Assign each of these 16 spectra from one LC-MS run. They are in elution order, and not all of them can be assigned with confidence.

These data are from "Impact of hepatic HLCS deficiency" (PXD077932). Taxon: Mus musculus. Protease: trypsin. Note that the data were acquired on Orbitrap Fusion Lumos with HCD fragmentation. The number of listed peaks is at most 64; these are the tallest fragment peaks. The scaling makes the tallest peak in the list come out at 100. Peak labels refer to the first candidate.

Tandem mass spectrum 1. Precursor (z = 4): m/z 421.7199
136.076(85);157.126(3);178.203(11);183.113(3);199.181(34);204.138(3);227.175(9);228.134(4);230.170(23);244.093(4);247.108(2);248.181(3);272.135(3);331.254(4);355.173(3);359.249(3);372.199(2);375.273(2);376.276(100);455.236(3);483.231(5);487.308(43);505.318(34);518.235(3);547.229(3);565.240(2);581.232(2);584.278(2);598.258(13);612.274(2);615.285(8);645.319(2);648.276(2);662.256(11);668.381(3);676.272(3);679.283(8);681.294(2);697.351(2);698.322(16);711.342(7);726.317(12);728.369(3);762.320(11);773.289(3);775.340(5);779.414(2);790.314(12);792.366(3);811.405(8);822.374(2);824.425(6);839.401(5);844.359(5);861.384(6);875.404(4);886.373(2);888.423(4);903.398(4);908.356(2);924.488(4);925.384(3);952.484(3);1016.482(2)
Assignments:
mz,ion
376.276,y1 +K(tmt)
505.318,y2 +E
668.381,y3 +Y
227.175,b2 +IL
888.423,b7
1016.482,b8 +Q
359.249,y1-17
487.308,y2-18
779.414,y4-17
824.425,b7-64
952.484,b8-64
199.181,a2
228.134,internal LN
244.093,internal NE
272.135,internal RD
547.229,internal NEM(ox)R
136.076,imm Y
230.170,cleaved tag
Shortlist:
#1 ILNEM(ox)RDQYEK(tmt)	99%
Chemical formula: C69[13C]4H119N18[15N]O24S
Explained intensity: 62%
Precursor neutral mass: 1682.850 Da

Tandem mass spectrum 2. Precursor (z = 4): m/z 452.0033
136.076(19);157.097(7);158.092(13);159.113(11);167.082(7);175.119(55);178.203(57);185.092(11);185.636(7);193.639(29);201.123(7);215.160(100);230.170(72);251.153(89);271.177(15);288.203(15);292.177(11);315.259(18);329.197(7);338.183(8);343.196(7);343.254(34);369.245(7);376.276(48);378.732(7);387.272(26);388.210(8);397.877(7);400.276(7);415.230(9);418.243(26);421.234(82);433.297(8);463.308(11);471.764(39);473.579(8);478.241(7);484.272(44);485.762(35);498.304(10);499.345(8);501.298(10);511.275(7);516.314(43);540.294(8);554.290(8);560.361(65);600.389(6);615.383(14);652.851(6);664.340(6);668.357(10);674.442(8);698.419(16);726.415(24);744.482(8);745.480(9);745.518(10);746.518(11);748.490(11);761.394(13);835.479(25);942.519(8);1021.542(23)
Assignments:
mz,ion
175.119,y1 +R
288.203,y2 +L
387.272,y3 +V
516.314,y4 +E
615.383,y5 +V
698.419,y6 +T(-h2o)
835.479,y7 +H
418.243,y7(2+)
1021.542,y9 +GE
511.275,y9(2+)
652.851,y12(2+) +PSV
193.639,b1(2+) +(tmt)-R
501.298,b2 +D
251.153,b2(2+)
343.196,b4(2+) +PS
485.762,b7(2+) +VGE
554.290,b8(2+) +H
473.579,b11(3+) +T(-h2o)VE
158.092,y1-17
271.177,y2-17
498.304,y4-18
484.272,b2-17
668.357,b4-17
157.097,internal VG
167.082,internal PS-18
185.092,internal PS
230.170,cleaved tag
Shortlist:
#1 (tmt)-RDPSVGEHT(-h2o)VEVLR	90%
Chemical formula: C75[13C]4H130N23[15N]O24
Explained intensity: 47%
Source protein: Alpha-methylacyl-CoA racemase (Amacr, O09174)
Precursor neutral mass: 1803.984 Da

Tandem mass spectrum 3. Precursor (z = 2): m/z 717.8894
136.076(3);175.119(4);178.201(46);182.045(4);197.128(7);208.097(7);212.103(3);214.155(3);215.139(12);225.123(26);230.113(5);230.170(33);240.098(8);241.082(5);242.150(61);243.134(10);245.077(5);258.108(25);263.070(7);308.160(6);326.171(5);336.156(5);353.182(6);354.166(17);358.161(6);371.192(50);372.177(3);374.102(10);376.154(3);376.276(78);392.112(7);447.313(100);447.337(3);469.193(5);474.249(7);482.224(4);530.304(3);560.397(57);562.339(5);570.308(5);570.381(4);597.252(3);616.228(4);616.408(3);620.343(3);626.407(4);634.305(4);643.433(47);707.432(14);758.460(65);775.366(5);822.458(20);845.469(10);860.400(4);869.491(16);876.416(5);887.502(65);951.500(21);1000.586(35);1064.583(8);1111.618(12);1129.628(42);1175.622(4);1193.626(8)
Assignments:
mz,ion
376.276,y1 +K(tmt)
822.458,y5
1064.583,y7 +EL
1193.626,y8 +E
242.150,b2 +QL
371.192,b3 +E
1175.622,y8-18
225.123,b2-17
353.182,b3-18
354.166,b3-17
482.224,b4-18
214.155,a2
372.177,internal LEE
230.170,cleaved tag
Shortlist:
#1 QLEELLSDMK(tmt)	55%
#2 another sequence or form	45%
Precursor neutral mass: 1433.764 Da

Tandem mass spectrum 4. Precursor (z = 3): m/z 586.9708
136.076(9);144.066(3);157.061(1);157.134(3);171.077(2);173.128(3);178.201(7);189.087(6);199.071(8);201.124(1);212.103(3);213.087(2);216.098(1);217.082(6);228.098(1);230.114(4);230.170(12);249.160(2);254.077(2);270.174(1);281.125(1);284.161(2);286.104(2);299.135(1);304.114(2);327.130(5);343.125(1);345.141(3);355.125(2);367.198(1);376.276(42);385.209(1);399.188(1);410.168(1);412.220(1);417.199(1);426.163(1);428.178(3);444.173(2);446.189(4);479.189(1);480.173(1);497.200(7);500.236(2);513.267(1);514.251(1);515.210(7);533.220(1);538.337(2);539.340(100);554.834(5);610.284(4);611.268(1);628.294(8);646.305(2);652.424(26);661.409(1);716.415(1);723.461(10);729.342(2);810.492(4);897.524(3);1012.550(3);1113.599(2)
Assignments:
mz,ion
376.276,y1 +K(tmt)
539.340,y2 +Y
270.174,y2(2+)
652.424,y3 +I
723.461,y4 +A
810.492,y5 +S
897.524,y6 +S
1012.550,y7 +D
1113.599,y8 +T
217.082,b2 +DT
345.141,b3 +Q
446.189,b4 +T
533.220,b5 +S
646.305,b6 +I
199.071,b2-18
327.130,b3-18
428.178,b4-18
515.210,b5-18
628.294,b6-18
729.342,b7-18
189.087,a2
173.128,internal SI-28
201.124,internal SI
212.103,internal TQ-18
230.114,internal TQ
286.104,internal TDS-18
304.114,internal TDS
417.199,internal SITD
136.076,imm Y
230.170,cleaved tag
Shortlist:
#1 DTQTSITDSSAIYK(tmt)	99%
Chemical formula: C72[13C]4H124N17[15N]O29
Explained intensity: 80%
Source protein: Signal recognition particle receptor subunit beta (Srprb, P47758)
Precursor neutral mass: 1757.891 Da

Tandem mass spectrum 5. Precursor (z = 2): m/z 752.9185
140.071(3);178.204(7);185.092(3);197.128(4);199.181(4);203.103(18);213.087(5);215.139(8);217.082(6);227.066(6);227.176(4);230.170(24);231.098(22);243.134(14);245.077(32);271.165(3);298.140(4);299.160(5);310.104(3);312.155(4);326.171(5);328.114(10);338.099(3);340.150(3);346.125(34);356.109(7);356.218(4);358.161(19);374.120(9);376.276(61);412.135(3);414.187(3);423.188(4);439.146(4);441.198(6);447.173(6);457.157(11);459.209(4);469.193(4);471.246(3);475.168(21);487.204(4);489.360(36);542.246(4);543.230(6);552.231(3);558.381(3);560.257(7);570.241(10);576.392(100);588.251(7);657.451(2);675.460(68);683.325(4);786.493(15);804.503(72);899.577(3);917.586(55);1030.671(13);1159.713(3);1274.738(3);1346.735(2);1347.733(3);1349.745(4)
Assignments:
mz,ion
376.276,y1 +K(tmt)
489.360,y2 +L
576.392,y3 +S
675.460,y4 +V
804.503,y5 +E
917.586,y6 +L
1030.671,y7 +L
1159.713,y8 +E
1274.738,y9 +D
231.098,b2 +TE
346.125,b3 +D
475.168,b4 +E
588.251,b5 +L
558.381,y3-18
657.451,y4-18
786.493,y5-18
899.577,y6-18
213.087,b2-18
328.114,b3-18
457.157,b4-18
570.241,b5-18
683.325,b6-18
203.103,a2
447.173,a4
560.257,a5
199.181,internal LL-28
215.139,internal EL-28
217.082,internal ED-28
227.066,internal ED-18
227.176,internal LL
243.134,internal EL
245.077,internal ED
340.150,internal DEL-18
356.109,internal EDE-18
356.218,internal ELL
358.161,internal DEL
374.120,internal EDE
471.246,internal DELL
487.204,internal EDEL
230.170,cleaved tag
Shortlist:
#1 TEDELLEVSLK(tmt)	99%
Chemical formula: C63[13C]4H114N13[15N]O24
Explained intensity: 89%
Source protein: Liver carboxylesterase 1 (Ces1, Q8VCC2)
Precursor neutral mass: 1503.822 Da

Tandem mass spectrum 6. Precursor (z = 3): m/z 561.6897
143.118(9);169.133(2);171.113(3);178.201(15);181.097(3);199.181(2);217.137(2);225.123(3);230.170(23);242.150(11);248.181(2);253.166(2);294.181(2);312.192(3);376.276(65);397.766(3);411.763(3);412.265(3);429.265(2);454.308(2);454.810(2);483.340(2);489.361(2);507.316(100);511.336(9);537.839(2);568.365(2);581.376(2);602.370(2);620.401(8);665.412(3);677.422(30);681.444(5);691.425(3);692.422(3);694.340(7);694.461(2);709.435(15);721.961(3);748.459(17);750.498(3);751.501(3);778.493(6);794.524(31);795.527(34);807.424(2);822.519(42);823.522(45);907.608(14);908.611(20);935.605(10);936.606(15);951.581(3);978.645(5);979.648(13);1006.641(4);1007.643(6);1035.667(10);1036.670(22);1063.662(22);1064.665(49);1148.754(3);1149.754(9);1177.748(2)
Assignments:
mz,ion
376.276,y1 +K(tmt)
507.316,y2 +M
620.401,y3 +I
677.422,y4 +G
748.459,y5 +A
242.150,b2 +LQ
511.336,b4 +LR
709.435,b6 +PT
822.519,b7 +L
411.763,b7(2+)
935.605,b8 +I
1006.641,b9 +A
1063.662,b10 +G
225.123,b2-17
691.425,b6-18
483.340,a4
681.444,a6
794.524,a7
907.608,a8
978.645,a9
1035.667,a10
143.118,internal GI-28
171.113,internal GI
294.181,internal PTL-18
312.192,internal PTL
230.170,cleaved tag
Shortlist:
#1 LQLRPTLIAGIMK(tmt)	99%
Chemical formula: C74[13C]4H140N19[15N]O18S
Explained intensity: 60%
Source protein: Glutathione S-transferase kappa 1 (Gstk1, Q9DCM2)
Precursor neutral mass: 1682.047 Da

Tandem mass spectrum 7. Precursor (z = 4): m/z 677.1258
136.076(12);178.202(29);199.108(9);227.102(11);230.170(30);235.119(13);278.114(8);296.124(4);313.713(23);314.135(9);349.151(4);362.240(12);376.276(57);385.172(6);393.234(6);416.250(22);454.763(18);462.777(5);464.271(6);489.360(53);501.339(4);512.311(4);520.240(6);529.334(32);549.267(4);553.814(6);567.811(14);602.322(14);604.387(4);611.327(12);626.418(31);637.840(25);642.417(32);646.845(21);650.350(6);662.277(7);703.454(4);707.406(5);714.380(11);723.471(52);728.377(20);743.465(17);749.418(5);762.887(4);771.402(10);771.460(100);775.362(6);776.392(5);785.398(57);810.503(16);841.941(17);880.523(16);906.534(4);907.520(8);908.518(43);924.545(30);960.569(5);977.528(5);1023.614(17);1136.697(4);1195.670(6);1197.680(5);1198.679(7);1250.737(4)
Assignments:
mz,ion
376.276,y1 +K(tmt)
489.360,y2 +L
626.418,y3 +H
313.713,y3(2+)
723.471,y4 +P
362.240,y4(2+)
810.503,y5 +S
924.545,y6 +N
462.777,y6(2+)
1023.614,y7 +V
512.311,y7(2+)
1136.697,y8 +L
1250.737,y9 +N
707.406,y10(2+) +Y
416.250,b1 +(tmt)-W
529.334,b2 +I
642.417,b3 +L
771.460,b4 +E
908.518,b5 +H
454.763,b5(2+)
567.811,b7(2+) +PE
611.327,b8(2+) +S
646.845,b9(2+) +A
728.377,b10(2+) +Y
785.398,b11(2+) +N
841.941,b12(2+) +L
906.534,y6-18
907.520,y6-17
602.322,b8-18(2+)
637.840,b9-18(2+)
776.392,b11-18(2+)
501.339,a2
743.465,a4
880.523,a5
199.108,internal PE-28
227.102,internal PE
235.119,internal HP
278.114,internal YN
296.124,internal PES-18
314.135,internal PES
349.151,internal AYN
385.172,internal PESA
662.277,internal PESAYN
136.076,imm Y
230.170,cleaved tag
Shortlist:
#1 (tmt)-WILEHPESAYNLVNSPHLK(tmt)	99%
Chemical formula: C120[13C]8H195N29[15N]2O33
Explained intensity: 87%
Source protein: Glycogen debranching enzyme (Agl, F8VPN4)
Precursor neutral mass: 2704.474 Da

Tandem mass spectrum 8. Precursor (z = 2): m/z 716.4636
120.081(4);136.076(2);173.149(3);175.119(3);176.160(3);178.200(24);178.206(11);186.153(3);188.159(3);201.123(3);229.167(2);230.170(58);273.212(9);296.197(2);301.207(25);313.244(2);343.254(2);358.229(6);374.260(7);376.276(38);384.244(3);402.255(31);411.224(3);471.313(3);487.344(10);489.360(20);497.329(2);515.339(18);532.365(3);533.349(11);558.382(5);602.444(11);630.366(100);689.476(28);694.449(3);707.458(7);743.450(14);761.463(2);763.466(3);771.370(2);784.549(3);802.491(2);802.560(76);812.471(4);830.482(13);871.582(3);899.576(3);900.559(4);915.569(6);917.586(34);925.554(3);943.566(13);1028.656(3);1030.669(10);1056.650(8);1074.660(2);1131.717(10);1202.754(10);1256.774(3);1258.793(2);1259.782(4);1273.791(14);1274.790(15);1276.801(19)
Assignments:
mz,ion
376.276,y1 +K(tmt)
489.360,y2 +L
602.444,y3 +L
689.476,y4 +S
802.560,y5 +L
917.586,y6 +N(deam)
1030.669,y7 +L
1131.717,y8 +T
301.207,b1 +(tmt)-A
402.255,b2 +T
515.339,b3 +L
630.366,b4 +N(deam)
743.450,b5 +L
830.482,b6 +S
943.566,b7 +L
1056.650,b8 +L
784.549,y5-18
899.576,y6-18
900.559,y6-17
384.244,b2-18
497.329,b3-18
812.471,b6-18
925.554,b7-18
273.212,a1
374.260,a2
487.344,a3
802.491,a6
915.569,a7
1028.656,a8
707.458,precursor-18(2+)
201.123,internal LS
230.170,cleaved tag
Shortlist:
#1 (tmt)-ATLN(deam)LSLLK(tmt)	99%
Chemical formula: C60[13C]8H120N12[15N]2O18
Explained intensity: 77%
Source protein: Thiosulfate sulfurtransferase (Tst, P52196)
Precursor neutral mass: 1430.913 Da

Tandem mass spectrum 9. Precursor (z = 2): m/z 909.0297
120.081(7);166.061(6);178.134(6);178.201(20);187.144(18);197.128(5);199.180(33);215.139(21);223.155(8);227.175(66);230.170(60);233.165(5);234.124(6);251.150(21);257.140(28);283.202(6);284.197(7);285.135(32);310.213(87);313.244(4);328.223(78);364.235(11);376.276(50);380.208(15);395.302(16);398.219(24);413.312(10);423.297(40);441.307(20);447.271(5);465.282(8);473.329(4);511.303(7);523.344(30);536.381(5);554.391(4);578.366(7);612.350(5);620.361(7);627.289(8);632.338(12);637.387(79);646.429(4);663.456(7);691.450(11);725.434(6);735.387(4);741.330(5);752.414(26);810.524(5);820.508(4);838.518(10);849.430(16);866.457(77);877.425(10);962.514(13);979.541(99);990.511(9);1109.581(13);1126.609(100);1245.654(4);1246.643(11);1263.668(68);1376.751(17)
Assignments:
mz,ion
376.276,y1 +K(tmt)
523.344,y2 +F
637.387,y3 +N
752.414,y4 +D
866.457,y5 +N
979.541,y6 +I
1126.609,y7 +F
1263.668,y8 +H
632.338,y8(2+)
1376.751,y9 +I
227.175,b2 +LL
328.223,b3 +T
441.307,b4 +I
554.391,b5 +I
691.450,b6 +H
838.518,b7 +F
620.361,y3-17
735.387,y4-17
849.430,y5-17
962.514,y6-17
1109.581,y7-17
1245.654,y8-18
1246.643,y8-17
310.213,b3-18
423.297,b4-18
536.381,b5-18
820.508,b7-18
199.180,a2
413.312,a4
663.456,a6
810.524,a7
187.144,internal LT-28
197.128,internal LT-18
215.139,internal LT
223.155,internal IH-28
251.150,internal IH
257.140,internal HF-28
285.135,internal HF
364.235,internal IIH
398.219,internal IHF
465.282,internal TIIH
511.303,internal IIHF
120.081,imm F
230.170,cleaved tag
Shortlist:
#1 LLTIIHFINDNFK(tmt)	99%
Chemical formula: C84[13C]4H138N19[15N]O21
Explained intensity: 89%
Source protein: Cytochrome P450 2F2 (Cyp2f2, P33267)
Precursor neutral mass: 1816.045 Da

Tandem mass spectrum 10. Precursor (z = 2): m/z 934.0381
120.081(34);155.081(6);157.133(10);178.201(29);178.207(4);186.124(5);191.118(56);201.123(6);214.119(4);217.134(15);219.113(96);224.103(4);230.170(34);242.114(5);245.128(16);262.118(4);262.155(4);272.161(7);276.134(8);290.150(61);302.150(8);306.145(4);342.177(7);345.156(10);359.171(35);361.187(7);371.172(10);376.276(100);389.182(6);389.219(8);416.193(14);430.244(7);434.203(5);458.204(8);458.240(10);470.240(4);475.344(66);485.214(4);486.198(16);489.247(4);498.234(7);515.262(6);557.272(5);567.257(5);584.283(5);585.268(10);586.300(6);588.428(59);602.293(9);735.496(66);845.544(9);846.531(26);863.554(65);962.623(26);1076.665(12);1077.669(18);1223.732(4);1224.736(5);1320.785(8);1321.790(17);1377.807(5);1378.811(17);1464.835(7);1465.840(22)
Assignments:
mz,ion
376.276,y1 +K(tmt)
475.344,y2 +V
588.428,y3 +L
735.496,y4 +F
863.554,y5 +Q
962.623,y6 +V
1076.665,y7 +N
1223.732,y8 +F
1320.785,y9 +P
1377.807,y10 +G
1464.835,y11 +S
219.113,b2 +AF
290.150,b3 +A
846.531,y5-17
191.118,a2
262.155,a3
155.081,internal GP
186.124,internal NV-28
201.123,internal IS
214.119,internal NV
217.134,internal PF-28
224.103,internal SGP-18
242.114,internal SGP
245.128,internal PF
262.118,internal FN
272.161,internal AIS
276.134,internal QF
302.150,internal GPF
342.177,internal NVQ
359.171,internal PFN
361.187,internal FNV
389.182,internal SGPF
389.219,internal QFL
416.193,internal GPFN
458.240,internal PFNV
489.247,internal FNVQ
586.300,internal PFNVQ
120.081,imm F
230.170,cleaved tag
1224.736,y8 13C
Shortlist:
#1 AFAISGPFNVQFLVK(tmt)	99%
Chemical formula: C88[13C]4H140N19[15N]O21
Explained intensity: 79%
Source protein: Carbamoyl-phosphate synthase [ammonia], mitochondrial (Cps1, Q8C196)
Precursor neutral mass: 1866.062 Da

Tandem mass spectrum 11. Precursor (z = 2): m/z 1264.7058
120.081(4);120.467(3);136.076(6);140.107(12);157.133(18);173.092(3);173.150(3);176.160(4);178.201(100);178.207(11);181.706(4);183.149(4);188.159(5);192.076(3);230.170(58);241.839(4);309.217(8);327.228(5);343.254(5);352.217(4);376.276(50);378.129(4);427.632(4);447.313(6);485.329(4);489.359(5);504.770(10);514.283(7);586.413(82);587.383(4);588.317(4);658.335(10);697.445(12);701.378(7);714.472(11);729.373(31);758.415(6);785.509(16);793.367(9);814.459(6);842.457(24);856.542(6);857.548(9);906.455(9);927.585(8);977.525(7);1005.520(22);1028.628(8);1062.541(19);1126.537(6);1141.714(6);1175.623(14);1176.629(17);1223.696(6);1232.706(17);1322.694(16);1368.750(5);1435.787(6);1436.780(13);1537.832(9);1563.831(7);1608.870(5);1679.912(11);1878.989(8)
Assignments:
mz,ion
376.276,y1 +K(tmt)
489.359,y2 +L
586.413,y3 +P
714.472,y4 +Q
785.509,y5 +A
856.542,y6 +A
927.585,y7 +A
1028.628,y8 +T
1141.714,y9 +L
793.367,b7
906.455,b8 +L
1126.537,b10 +YG
697.445,y4-17
514.283,b4-64
658.335,b6-64
729.373,b7-64
842.457,b8-64
1005.520,b9-64
1062.541,b10-64
1175.623,b11-64
1322.694,b12-64
1435.787,b13-64
120.081,imm F
136.076,imm Y
230.170,cleaved tag
857.548,y6 13C
1176.629,b11-64 13C
1436.780,b13-64 13C
Shortlist:
#1 (tmt)-M(ox)GGSSGALYGLFLTAAAQPLK(tmt) as its M+1 isotope	99%
Chemical formula: C109[13C]8H189N25[15N]2O32S
Explained intensity: 60%
Source protein: Triokinase/FMN cyclase (Tkfc, Q8VC30)
Precursor neutral mass: 2527.397 Da (M+1 peak)

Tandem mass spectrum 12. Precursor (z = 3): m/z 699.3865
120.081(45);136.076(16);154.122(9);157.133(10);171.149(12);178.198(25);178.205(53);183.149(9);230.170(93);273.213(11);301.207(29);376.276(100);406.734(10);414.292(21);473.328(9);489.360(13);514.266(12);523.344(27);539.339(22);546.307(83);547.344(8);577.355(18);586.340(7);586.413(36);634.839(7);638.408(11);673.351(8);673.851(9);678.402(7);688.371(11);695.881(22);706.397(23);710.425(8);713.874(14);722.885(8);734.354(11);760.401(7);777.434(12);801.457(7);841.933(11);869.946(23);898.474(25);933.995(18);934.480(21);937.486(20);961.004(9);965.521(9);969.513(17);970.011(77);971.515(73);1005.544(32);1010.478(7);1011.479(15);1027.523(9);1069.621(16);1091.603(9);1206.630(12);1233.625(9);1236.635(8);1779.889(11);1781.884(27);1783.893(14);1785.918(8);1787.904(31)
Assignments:
mz,ion
376.276,y1 +K(tmt)
523.344,y2 +F
1069.621,y7
1206.630,y8 +D(na)
695.881,y10(2+) +AL
760.401,y11(2+) +E
841.933,y12(2+) +Y
898.474,y13(2+) +L
301.207,b1 +(tmt)-A
414.292,b2 +L
577.355,b3 +Y
706.397,b4 +E
777.434,b5 +A
1027.523,b7 +LD(na)
273.213,a1
678.402,a4
120.081,imm F
136.076,imm Y
230.170,cleaved tag
Shortlist:
#1 (tmt)-ALYEALDLQSAFFK(tmt) plus a sodium ion in place of a proton (+21.982 Da), site not determined	90%
Source protein: Farnesyl pyrophosphate synthase (Fdps, Q920E5)
Precursor neutral mass: 2095.138 Da

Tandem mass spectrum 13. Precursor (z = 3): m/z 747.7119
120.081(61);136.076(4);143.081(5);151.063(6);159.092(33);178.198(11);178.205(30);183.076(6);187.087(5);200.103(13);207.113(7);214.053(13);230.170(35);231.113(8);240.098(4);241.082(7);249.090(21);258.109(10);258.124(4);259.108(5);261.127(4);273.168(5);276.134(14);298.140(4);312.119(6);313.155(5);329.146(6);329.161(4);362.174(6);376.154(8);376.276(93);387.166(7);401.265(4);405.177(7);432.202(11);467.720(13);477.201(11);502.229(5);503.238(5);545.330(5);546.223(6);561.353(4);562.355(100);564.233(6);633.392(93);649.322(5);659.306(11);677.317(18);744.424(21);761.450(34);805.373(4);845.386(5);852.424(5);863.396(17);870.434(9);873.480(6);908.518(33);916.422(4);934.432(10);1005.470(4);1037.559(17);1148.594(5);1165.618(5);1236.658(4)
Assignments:
mz,ion
376.276,y1 +K(tmt)
562.355,y2 +W
633.392,y3 +A
761.450,y4 +Q
908.518,y5 +F
1037.559,y6 +E
1165.618,y7 +Q
1236.658,y8 +A
249.090,b2 +TM(ox)
362.174,b3 +L
477.201,b4 +D
564.233,b5 +S
677.317,b6 +L
863.396,b7 +W
934.432,b8 +A
1005.470,b9 +A
545.330,y2-17
273.168,y2-17(2+)
744.424,y4-17
1148.594,y7-17
546.223,b5-18
659.306,b6-18
845.386,b7-18
870.434,b8-64
916.422,b8-18
649.322,a6
143.081,internal AA
200.103,internal AQ
240.098,internal QE-18
258.109,internal QE
258.124,internal WA
261.127,internal M(ox)L
276.134,internal FQ
329.146,internal AQE
329.161,internal WAA
376.154,internal M(ox)LD
387.166,internal QEF-18
405.177,internal QEF
502.229,internal DSLW
120.081,imm F
159.092,imm W
230.170,cleaved tag
Shortlist:
#1 TM(ox)LDSLWAAAQEFQAWK(tmt)	99%
Chemical formula: C100[13C]4H154N23[15N]O29S
Explained intensity: 82%
Source protein: Triokinase/FMN cyclase (Tkfc, Q8VC30)
Precursor neutral mass: 2240.114 Da

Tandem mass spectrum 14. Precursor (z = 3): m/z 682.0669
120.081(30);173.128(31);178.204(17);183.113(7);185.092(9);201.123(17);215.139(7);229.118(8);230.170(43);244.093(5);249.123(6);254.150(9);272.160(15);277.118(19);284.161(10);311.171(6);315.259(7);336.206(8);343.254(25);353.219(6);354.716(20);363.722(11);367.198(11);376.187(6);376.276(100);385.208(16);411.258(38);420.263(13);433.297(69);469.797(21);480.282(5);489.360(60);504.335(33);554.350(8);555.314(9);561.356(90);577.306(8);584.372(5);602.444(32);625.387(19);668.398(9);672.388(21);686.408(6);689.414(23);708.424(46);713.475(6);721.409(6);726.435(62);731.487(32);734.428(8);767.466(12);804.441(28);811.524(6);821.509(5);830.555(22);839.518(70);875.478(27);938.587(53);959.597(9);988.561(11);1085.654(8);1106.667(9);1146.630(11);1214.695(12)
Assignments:
mz,ion
376.276,y1 +K(tmt)
433.297,y2 +G
504.335,y3 +A
561.356,y4 +G
689.414,y5 +Q
804.441,y6 +D
875.478,y7 +A
988.561,y8 +L
1146.630,y10 +SA
201.123,b2 +SL
686.408,b7
672.388,y5-17
183.113,b2-18
284.161,b3-18
385.208,b4-18
555.314,b6-18
668.398,b7-18
767.466,b8-18
173.128,a2
254.150,internal TLG-18
272.160,internal TLG
230.170,cleaved tag
Shortlist:
#1 SLTTLGLVISALADQGAGK(tmt)	99%
Chemical formula: C87[13C]4H159N22[15N]O29
Explained intensity: 44%
Source protein: Kinesin family member 13B (Kif13b, A0A286YCV9)
Precursor neutral mass: 2043.179 Da

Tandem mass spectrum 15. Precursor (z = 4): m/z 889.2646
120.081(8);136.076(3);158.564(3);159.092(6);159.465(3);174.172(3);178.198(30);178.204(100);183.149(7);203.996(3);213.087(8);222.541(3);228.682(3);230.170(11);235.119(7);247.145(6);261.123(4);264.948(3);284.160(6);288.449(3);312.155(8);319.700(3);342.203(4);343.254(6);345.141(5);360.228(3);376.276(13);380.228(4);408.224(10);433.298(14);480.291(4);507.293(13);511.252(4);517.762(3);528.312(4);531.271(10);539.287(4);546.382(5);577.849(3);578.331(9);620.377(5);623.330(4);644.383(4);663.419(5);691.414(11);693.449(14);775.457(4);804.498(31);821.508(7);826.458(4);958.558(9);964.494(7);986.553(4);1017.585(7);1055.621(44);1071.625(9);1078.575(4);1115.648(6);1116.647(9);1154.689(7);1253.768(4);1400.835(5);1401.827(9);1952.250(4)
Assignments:
mz,ion
376.276,y1 +K(tmt)
433.298,y2 +G
546.382,y3 +I
693.449,y4 +F
821.508,y5 +Q
1055.621,y7 +PH
528.312,y7(2+)
1154.689,y8 +V
577.849,y8(2+)
1253.768,y9 +V
1400.835,y10 +F
620.377,b6
691.414,b7 +A
804.498,b8 +I
1115.648,b11 +PDV
183.149,a2
663.419,a7
312.155,internal PDV
342.203,internal DIL
345.141,internal TGAD
360.228,internal LVF
408.224,internal PPNV
507.293,internal PPNVV
578.331,internal PPNVVA
623.330,internal PHQFI
120.081,imm F
230.170,cleaved tag
Shortlist:
#1 LPPNVVAIPDVVQAATGADILVFVVPHQFIGK(tmt)	90%
Chemical formula: C165[13C]4H270N39[15N]O43
Explained intensity: 46%
Source protein: Glycerol-3-phosphate dehydrogenase [NAD(+)], cytoplasmic (Gpd1, P13707)
Precursor neutral mass: 3553.029 Da

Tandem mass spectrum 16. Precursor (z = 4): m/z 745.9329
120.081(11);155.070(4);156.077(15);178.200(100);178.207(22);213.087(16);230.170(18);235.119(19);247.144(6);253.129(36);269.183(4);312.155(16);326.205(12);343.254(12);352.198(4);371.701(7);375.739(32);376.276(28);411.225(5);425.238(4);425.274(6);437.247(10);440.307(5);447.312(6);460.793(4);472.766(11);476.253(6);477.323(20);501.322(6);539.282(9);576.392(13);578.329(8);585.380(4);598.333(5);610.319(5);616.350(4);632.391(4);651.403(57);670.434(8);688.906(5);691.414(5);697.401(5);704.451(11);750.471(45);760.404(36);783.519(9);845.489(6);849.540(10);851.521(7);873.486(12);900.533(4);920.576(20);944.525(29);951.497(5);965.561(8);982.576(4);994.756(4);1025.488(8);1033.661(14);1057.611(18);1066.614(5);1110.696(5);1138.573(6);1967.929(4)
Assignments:
mz,ion
156.077,y1 +H
253.129,y2 +P
352.198,y3 +V
598.333,y5 +FV
697.401,y6 +V
343.254,b1 +(tmt)-L
440.307,b2 +P
651.403,b4 +PN
750.471,b5 +V
849.540,b6 +V
920.576,b7 +A
1033.661,b8 +I
235.119,y2-18
312.155,internal PDV
411.225,internal PDVV
425.238,internal IPDV
539.282,internal PDVVQ
578.329,internal PPNVVA
610.319,internal PDVVQA
120.081,imm F
230.170,cleaved tag
Shortlist:
#1 (tmt)-LPPNVVAIPDVVQAATGADILVFVVPH	90%
Chemical formula: C137[13C]4H227N32[15N]O37
Explained intensity: 38%
Source protein: Glycerol-3-phosphate dehydrogenase [NAD(+)], cytoplasmic (Gpd1, P13707)
Precursor neutral mass: 2979.702 Da
Termini: one end was not made by the enzyme